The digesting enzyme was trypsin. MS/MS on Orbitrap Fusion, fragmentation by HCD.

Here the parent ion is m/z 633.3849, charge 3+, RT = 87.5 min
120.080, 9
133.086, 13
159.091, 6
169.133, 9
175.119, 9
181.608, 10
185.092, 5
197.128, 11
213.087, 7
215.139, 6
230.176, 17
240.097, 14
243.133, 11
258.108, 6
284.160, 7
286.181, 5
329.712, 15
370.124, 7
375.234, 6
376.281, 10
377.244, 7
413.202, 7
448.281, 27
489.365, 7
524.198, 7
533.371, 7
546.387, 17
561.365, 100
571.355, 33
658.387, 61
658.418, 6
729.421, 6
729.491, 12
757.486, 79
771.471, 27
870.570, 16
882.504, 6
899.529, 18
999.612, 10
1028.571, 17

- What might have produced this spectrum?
  - [+229.1629]-FALPVIEQISPVLSR (prob. 0.99)

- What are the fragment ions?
  120.080 [immonium F]; 169.133 [int(PV-CO)]; 175.119 [y1]; 185.092 [int(SP)]; 197.128 [int(PV)]; 215.139 [int(IE-CO)]; 240.097 [int(EQ-H2O)]; 243.133 [int(IE)]; 258.108 [int(EQ)]; 284.160 [int(SPV)]; 286.181 [y5(2+)]; 375.234 [y3]; 571.355 [y5]; 658.387 [y6]; 757.486 [b5]; 771.471 [y7]; 870.570 [b6]; 882.504 [y8-NH3]; 899.529 [y8]; 999.612 [b7]; 1028.571 [y9]